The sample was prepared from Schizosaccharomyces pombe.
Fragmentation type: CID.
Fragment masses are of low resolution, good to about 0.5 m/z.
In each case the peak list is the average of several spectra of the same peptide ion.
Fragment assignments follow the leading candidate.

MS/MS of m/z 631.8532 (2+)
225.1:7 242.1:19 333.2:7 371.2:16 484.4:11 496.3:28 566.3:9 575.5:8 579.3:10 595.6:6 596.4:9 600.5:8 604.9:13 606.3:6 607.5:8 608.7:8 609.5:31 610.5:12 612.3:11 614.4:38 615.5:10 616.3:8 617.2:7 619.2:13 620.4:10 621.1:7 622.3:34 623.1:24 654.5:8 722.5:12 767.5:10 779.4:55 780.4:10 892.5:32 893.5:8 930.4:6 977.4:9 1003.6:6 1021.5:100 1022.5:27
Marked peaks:
- 333.2: y3
- 496.3: y4
- 609.5: y5
- 722.5: y6
- 779.4: y7
- 892.5: y8
- 1021.5: y9
- 575.5: y10(2+)
- 242.1: b2
- 371.2: b3
- 484.4: b4
- 654.5: b6
- 767.5: b7
- 930.4: b8
- 1003.6: y9-H2O
- 225.1: b2-NH3
- 610.5: y5 M+1
- 780.4: y7 M+1
- 893.5: y8 M+1
- 1022.5: y9 M+1
Sequence: LQELGILYADK (99%)
Chemical formula: C58H95N13O18
Theoretical neutral mass: 1261.6918 Da
Cleavages seen: 8 of 10
Protein's organism: Schizosaccharomyces pombe